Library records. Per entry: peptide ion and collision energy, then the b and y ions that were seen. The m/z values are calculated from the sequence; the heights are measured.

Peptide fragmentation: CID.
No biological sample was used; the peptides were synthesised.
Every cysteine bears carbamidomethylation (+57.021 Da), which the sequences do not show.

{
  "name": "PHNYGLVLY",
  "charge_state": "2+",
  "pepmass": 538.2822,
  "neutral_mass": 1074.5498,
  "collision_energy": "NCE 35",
  "msms": [[781.3992, 999, "b7+"], [447.7452, 659, "b8++"], [894.4832, 460, "b8+"], [295.1652, 420, "y2+"], [682.3307, 400, "b6+"], [391.2032, 300, "b7++"], [182.0812, 190, "y1+"], [394.2336, 150, "y3+"], [512.2252, 30, "b4+"], [235.1190, 20, "b2+"], [507.3177, 20, "y4+"], [569.2466, 20, "b5+"], [727.4025, 10, "y6+"], [841.4454, 10, "y7+"]]
}

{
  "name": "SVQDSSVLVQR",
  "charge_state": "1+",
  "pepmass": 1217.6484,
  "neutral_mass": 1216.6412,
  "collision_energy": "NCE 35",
  "msms": [[788.4625, 999, "y7+"], [903.4894, 50, "y8+"], [515.3300, 30, "y4+"], [701.4304, 30, "y6+"], [517.2253, 20, "b5+"], [614.3984, 20, "y5+"], [816.4098, 20, "b8+"]]
}

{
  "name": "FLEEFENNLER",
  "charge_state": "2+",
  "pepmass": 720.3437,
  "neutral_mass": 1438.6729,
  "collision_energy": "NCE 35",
  "msms": [[921.4424, 999, "y7+"], [1179.5277, 849, "y9+"], [774.3741, 829, "y6+"], [1050.4851, 739, "y8+"], [645.3315, 669, "y5+"], [519.2449, 300, "b4+"], [646.8095, 300, "y10++"], [531.2885, 280, "y4+"], [261.1598, 230, "b2+"], [666.3134, 220, "b5+"], [795.3560, 220, "b6+"], [417.2456, 200, "y3+"], [590.2675, 190, "y9++"], [304.1616, 180, "y2+"], [390.2024, 170, "b3+"], [1265.5685, 140, "b10+"], [461.2249, 100, "y7++"], [1136.5259, 90, "b9+"], [909.3989, 80, "b7+"], [1023.4418, 80, "b8+"], [1292.6117, 50, "y10+"], [525.7462, 20, "y8++"], [323.1694, 10, "y5++"], [387.6907, 10, "y6++"]]
}

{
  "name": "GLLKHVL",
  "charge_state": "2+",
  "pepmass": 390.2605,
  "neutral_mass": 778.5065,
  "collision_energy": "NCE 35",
  "msms": [[549.3508, 999, "b5+"], [324.7132, 938, "b6++"], [609.4083, 792, "y5+"], [305.2078, 621, "y5++"], [648.4191, 560, "b6+"], [496.3242, 402, "y4+"], [231.1703, 378, "y2+"], [368.2292, 292, "y3+"], [171.1128, 268, "b2+"], [275.1790, 158, "b5++"], [284.1969, 134, "b3+"], [361.7498, 134, "y6++"], [132.1019, 110, "y1+"], [412.2918, 73, "b4+"]]
}

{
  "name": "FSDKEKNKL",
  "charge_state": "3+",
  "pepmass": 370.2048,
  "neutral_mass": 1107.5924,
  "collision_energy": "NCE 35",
  "msms": [[481.2693, 999, "y8++"], [437.7533, 270, "y7++"], [380.2398, 190, "y6++"], [489.2562, 190, "b8++"], [235.1077, 70, "b2+"], [350.1347, 50, "b3+"], [260.1969, 20, "y2+"], [425.2087, 20, "b7++"], [502.3347, 20, "y4+"], [631.3774, 20, "y5+"], [132.1019, 10, "y1+"], [239.6185, 10, "b4++"], [251.6710, 10, "y4++"]]
}

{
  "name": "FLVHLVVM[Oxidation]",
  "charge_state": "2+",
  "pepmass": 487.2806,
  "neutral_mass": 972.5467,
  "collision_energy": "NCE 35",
  "msms": [[808.5080, 999, "b7+"], [709.4396, 839, "b6+"], [265.1216, 679, "y2+"], [166.0532, 450, "y1+"], [477.2741, 210, "y4+"], [713.4014, 180, "y6+"], [261.1598, 80, "b2+"], [610.3712, 80, "b5+"], [364.1901, 50, "y3+"], [614.3331, 50, "y5+"], [404.7576, 40, "b7++"], [497.2871, 30, "b4+"], [355.2234, 20, "b6++"], [360.2282, 20, "b3+"]]
}

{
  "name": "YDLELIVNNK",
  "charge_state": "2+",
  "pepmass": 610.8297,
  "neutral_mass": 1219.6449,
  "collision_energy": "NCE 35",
  "msms": [[474.2671, 999, "y4+"], [587.3511, 809, "y5+"], [521.2242, 739, "b4+"], [700.4352, 619, "y6+"], [747.3923, 589, "b6+"], [375.1987, 549, "y3+"], [634.3083, 400, "b5+"], [846.4608, 400, "b7+"], [942.5618, 350, "y8+"], [829.4778, 310, "y7+"], [279.0975, 220, "b2+"], [392.1816, 220, "b3+"], [471.7846, 150, "y8++"], [261.1557, 100, "y2+"], [960.5037, 50, "b8+"], [1057.5887, 50, "y9+"], [529.2980, 30, "y9++"], [1074.5466, 30, "b9+"], [294.1792, 20, "y5++"]]
}

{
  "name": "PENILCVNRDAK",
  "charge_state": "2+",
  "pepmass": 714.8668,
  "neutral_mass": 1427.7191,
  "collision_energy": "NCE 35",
  "msms": [[1211.5837, 999, "b10+"], [862.4200, 739, "y7+"], [601.8192, 729, "y10++"], [975.5040, 679, "y8+"], [606.2955, 370, "b10++"], [341.1456, 360, "b3+"], [603.3209, 270, "y5+"], [702.3893, 260, "y6+"], [1282.6208, 260, "b11+"], [454.2296, 230, "b4+"], [567.3137, 220, "b5+"], [666.3405, 190, "y11++"], [641.8141, 180, "b11++"], [1202.6310, 130, "y10+"], [218.1499, 120, "y2+"], [1096.5568, 120, "b9+"], [227.1026, 110, "b2+"], [489.2780, 110, "y4+"], [548.7820, 100, "b9++"], [1088.5881, 90, "y9+"], [826.4128, 70, "b7+"], [544.7977, 50, "y9++"], [488.2556, 40, "y8++"], [727.3444, 40, "b6+"], [333.1768, 30, "y3+"], [940.4557, 30, "b8+"], [431.7136, 20, "y7++"]]
}